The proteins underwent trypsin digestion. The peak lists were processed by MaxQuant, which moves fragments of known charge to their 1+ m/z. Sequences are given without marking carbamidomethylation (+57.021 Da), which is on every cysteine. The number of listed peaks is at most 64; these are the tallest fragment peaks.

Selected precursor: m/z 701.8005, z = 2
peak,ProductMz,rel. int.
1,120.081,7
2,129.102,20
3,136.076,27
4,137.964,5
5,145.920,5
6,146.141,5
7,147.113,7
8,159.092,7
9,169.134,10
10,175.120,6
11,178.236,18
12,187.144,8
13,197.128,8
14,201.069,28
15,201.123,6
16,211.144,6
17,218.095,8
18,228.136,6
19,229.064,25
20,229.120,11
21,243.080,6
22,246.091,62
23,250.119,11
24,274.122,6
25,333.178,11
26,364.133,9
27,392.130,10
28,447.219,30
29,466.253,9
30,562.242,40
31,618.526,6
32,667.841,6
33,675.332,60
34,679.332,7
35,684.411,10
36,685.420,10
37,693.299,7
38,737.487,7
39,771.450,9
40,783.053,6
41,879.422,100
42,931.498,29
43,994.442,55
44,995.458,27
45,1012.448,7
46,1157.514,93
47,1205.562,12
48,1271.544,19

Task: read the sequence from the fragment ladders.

The uncharged mass of the precursor at m/z 701.8005 (2+) is 1401.586 Da.

y ions read from the C-terminal end; the starting point is water plus a proton (19.018):
y1 147.113: +128.095 = K
y 333.178: +186.065 = a gap (could be W, or A + D, or E + G, in either order)
y 447.219: +114.041 = N
y 562.242: +115.023 = D
y 675.332: +113.090 = L/I
y 879.422: +204.090 = a gap (could be F + G, in either order)
y 994.442: +115.020 = D
y 1157.514: +163.072 = Y
y 1271.544: +114.030 = N
The whole peptide (MH+) lies 131.05 above the last y ion, matching M

These steps get as far as MNYD<204.090>LDN<186.065>K, leaving the gaps open. Read L as L or I.

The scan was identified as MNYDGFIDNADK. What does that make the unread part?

204.090: GF, 204.090 by calculation
186.065: AD, 186.064 by calculation
Its calculated mass is 1401.587 Da, and the precursor gives 1401.586.

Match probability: 0.99
Interpreted peaks:
147.113  y1
333.178  y3
447.219  y4
562.242  y5
675.332  y6
879.422  y8
994.442  y9
1157.514  y10
1271.544  y11
246.091  b2
129.102  y1-H2O
229.064  b2-NH3
392.130  b3-NH3
218.095  a2
201.123  int(ID-CO)
229.120  int(ID)
120.081  F immonium
136.076  Y immonium